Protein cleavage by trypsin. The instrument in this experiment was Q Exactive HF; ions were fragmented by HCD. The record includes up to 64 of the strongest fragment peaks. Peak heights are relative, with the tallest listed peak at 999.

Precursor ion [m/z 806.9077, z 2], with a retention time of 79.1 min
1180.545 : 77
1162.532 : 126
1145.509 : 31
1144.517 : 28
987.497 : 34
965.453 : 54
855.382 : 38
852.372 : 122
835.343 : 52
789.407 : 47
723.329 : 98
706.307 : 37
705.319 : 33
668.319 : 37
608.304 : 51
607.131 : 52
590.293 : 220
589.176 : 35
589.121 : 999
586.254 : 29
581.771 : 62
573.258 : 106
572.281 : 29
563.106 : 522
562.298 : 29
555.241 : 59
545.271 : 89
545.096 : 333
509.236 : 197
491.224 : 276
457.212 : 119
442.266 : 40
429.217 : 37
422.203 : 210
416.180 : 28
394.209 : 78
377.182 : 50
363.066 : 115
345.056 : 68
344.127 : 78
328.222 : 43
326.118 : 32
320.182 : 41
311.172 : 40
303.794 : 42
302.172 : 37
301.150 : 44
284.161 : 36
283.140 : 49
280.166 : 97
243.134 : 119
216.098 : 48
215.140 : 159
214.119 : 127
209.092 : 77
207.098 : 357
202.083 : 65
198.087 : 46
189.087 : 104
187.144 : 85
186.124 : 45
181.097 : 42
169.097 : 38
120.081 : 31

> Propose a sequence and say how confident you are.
{"[-17.0265]-QPVNSVDELNTLLTS": "99%"}

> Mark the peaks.
a2 181.097
y2-H2O 189.087
y2 207.098
b2 209.092
a3 280.166
int VNS-H2O 283.140
int VNS 301.150
y3-H2O 302.172
int PVN 311.172
y3 320.182
int TLL 328.222
a4 394.209
int NSVD 416.180
b4 422.203
int LNTL 442.266
b5-H2O 491.224
b5 509.236
b6-H2O 590.293
b6 608.304
b7-H2O 705.319
b7-NH3 706.307
b7 723.329
b8-NH3 835.343
b8 852.372
b9 965.453
y9-H2O 987.497
b11-H2O 1162.532
b11 1180.545

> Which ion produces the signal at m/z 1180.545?
Ion b11 is the peak at m/z 1180.545: the first 11 residues (QPVNSVDELNT), charge 1+.